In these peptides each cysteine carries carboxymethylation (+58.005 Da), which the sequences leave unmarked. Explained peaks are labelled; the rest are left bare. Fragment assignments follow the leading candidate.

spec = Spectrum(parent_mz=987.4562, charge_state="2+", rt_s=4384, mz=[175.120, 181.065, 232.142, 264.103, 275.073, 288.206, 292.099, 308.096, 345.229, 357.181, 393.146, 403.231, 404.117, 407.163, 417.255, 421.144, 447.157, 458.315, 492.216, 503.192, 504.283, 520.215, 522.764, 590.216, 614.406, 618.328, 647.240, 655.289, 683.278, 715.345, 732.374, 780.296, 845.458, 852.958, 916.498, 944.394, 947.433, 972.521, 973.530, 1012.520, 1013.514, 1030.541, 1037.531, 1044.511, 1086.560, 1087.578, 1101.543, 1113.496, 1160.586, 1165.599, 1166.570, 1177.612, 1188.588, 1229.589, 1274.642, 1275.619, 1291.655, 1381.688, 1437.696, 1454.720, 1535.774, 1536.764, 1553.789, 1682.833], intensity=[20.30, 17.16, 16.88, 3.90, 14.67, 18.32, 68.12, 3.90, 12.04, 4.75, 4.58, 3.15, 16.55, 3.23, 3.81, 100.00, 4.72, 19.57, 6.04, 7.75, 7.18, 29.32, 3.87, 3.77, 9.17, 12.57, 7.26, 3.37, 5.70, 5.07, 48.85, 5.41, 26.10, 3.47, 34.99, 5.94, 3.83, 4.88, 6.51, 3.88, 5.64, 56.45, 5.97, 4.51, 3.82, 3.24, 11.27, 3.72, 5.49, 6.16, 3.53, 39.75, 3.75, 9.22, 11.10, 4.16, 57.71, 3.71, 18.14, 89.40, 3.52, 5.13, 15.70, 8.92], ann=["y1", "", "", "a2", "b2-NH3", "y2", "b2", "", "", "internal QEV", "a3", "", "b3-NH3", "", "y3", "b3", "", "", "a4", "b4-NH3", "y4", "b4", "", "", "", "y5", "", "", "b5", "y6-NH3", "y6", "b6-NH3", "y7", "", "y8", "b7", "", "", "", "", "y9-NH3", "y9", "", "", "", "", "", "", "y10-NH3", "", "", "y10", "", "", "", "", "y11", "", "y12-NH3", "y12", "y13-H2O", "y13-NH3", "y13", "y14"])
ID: M(diox)QEVYNFNAINNSEIR (0.85) or none of these (0.15)
Theoretical neutral mass: 1972.8949 Da
Share of listed intensity explained: 79%
Bond coverage: 14 of 15
Precursor neutral mass: 1972.898 Da
Stretches of unproven order: M1-Q2

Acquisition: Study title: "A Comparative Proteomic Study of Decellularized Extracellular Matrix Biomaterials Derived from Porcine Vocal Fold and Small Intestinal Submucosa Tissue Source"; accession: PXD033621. The sample derives from Sus scrofa. Sample details: material: small intestinal submucosa; treatment: decellularized (commercial). Digestion of the proteins employed trypsin. Measured on Orbitrap Fusion.